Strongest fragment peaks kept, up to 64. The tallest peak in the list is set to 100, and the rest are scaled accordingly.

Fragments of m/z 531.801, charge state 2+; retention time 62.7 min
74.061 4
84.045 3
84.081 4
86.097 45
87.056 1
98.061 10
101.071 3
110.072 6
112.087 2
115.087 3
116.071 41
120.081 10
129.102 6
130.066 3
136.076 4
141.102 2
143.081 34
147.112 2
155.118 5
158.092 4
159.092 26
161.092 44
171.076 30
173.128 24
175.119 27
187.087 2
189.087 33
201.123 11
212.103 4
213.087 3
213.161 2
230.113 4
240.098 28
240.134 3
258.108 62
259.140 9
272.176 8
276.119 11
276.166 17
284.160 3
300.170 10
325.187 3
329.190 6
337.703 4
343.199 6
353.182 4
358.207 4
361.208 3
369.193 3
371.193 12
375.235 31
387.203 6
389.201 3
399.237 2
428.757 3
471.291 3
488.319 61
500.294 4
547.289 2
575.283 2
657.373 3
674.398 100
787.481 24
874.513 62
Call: STSLWLVTR
P(correct): 99%
Mods: none; Monoisotopic mass: 1061.5869 Da; Explained intensity: 78%; Precursor neutral mass: 1061.587 Da; Order taken from the database: S1-T2
What each peak is: immonium T (74.06), immonium L/I (86.10), immonium R-NH3 (112.09), y1-NH3+ (158.09), immonium W (159.09), a2+ (161.09), b2-H2O+ (171.08), internal SL-CO (173.13), y1+ (175.12), b2+ (189.09), internal SL (201.12), internal LV (213.16), b3-H2O+ (258.11), y2-NH3+ (259.14), internal LW-CO (272.18), b3+ (276.12), y2+ (276.17), internal LW (300.17), y5-NH3++ (329.19), y5++ (337.70), y3-NH3+ (358.21), a4+ (361.21), internal SLW-H2O (369.19), b4-H2O+ (371.19), y3+ (375.24), internal SLW (387.20), b4+ (389.20), internal WLV (399.24), y7-H2O++ (428.76), y4-NH3+ (471.29), y4+ (488.32), a5+ (547.29), b5+ (575.28), y5-NH3+ (657.37), y5+ (674.40), y6+ (787.48), y7+ (874.51)

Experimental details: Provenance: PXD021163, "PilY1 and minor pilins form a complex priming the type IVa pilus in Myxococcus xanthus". The material is from Myxococcus xanthus DK 1622. Sample conditions: strain: DK1622 derivative. Proteolytic enzyme: trypsin. For these measurements the instrument was Q Exactive.